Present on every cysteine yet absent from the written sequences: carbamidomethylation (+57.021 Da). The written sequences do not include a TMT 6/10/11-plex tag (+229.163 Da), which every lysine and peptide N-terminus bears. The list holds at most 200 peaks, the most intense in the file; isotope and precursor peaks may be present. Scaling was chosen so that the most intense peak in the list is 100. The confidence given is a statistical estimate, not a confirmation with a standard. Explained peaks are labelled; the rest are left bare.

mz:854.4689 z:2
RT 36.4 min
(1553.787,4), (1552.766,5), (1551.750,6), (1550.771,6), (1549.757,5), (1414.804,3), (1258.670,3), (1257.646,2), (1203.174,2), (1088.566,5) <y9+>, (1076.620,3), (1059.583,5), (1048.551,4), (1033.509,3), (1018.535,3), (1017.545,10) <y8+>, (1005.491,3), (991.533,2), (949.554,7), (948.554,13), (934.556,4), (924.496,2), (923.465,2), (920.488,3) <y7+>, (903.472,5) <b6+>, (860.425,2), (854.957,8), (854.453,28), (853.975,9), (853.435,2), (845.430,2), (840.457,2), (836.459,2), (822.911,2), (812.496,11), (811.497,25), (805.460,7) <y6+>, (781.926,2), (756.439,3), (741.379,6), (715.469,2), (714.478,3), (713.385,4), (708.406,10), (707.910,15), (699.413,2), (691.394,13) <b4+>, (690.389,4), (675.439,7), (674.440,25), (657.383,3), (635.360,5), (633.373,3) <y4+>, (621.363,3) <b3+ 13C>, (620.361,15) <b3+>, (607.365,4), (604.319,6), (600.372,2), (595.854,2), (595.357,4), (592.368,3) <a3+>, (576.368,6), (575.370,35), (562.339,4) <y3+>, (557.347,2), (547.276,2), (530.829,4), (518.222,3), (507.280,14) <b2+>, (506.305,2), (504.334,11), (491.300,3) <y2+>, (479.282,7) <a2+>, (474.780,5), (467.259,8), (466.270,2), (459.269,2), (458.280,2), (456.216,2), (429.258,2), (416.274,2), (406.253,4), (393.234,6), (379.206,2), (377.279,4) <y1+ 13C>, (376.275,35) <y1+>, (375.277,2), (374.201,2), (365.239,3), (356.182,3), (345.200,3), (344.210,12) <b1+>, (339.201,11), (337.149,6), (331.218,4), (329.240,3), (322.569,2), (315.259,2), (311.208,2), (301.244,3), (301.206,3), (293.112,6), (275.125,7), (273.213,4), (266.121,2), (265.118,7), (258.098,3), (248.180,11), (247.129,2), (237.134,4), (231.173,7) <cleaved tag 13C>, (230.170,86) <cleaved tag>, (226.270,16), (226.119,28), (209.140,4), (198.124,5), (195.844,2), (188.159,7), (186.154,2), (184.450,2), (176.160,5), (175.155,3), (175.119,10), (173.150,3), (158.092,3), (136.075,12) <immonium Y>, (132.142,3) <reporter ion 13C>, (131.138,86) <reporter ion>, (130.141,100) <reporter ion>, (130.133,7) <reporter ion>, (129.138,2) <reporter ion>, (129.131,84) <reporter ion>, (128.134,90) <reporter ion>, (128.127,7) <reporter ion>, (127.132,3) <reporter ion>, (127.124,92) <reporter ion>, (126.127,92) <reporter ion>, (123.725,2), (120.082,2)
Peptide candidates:
- NYLAPDATAADK: 99%
Modifications: only the fixed ones; Calculated monoisotopic mass: 1706.9245 Da; Intensity explained: 58%; Cleavages seen: 10 of 11; Protein match: AF4/FMR2 family member 4 (AFF4, Q9UHB7); Taxon: Homo sapiens; Neutral mass: 1706.923 Da; Stretches of unproven order: A7-T8

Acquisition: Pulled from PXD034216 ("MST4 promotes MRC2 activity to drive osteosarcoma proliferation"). organism=Homo sapiens. Conditions of this sample: strain: SaOS-2; material: osteosarcoma cells; tmt mix: MST4 overexpression and empty vector control, three replicates each. Digestion was done with trypsin. Instrument used: Orbitrap Fusion. Fragmentation used: HCD.